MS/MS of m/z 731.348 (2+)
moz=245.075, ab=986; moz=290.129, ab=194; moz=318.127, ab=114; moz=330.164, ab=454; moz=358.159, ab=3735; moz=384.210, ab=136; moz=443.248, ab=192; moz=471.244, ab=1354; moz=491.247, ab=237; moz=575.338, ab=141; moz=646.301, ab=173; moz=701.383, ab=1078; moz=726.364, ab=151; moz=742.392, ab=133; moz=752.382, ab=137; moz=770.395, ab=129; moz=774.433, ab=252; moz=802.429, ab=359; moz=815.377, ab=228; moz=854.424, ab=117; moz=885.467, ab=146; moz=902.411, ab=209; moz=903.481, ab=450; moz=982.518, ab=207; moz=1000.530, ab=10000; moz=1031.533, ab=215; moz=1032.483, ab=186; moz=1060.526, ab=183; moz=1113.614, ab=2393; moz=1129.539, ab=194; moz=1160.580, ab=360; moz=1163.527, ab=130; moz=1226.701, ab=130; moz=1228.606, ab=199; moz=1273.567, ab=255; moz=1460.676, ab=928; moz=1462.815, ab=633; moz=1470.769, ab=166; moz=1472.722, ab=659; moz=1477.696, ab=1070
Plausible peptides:
#1 AVQMGM[Oxidation]SSVFFNK (prob. 85%)
PTMs: oxidation on M6; Chemical formula: C64H100N16O19S2; Calculated mass: 1460.6792 Da; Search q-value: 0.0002; Source protein: Cytosolic 10-formyltetrahydrofolate dehydrogenase (Aldh1l1, Q8R0Y6); Protein positions: 691-703; Taxon: Mus musculus
Interpreted peaks: 1273.567 y(11)-H2O, 1032.483 y(9), 646.301 y(11)++, 1163.527 y(10)

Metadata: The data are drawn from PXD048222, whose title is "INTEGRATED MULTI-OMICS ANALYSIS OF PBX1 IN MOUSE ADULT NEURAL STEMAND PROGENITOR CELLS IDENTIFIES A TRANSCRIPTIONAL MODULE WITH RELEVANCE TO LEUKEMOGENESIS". The sample material stems from Mus musculus. Enzymatic digestion was performed using trypsin. Which instrument? timsTOF Pro 2. These are deconvoluted peaks, so an ion of higher charge, the precursor included, can appear at its 1+ m/z.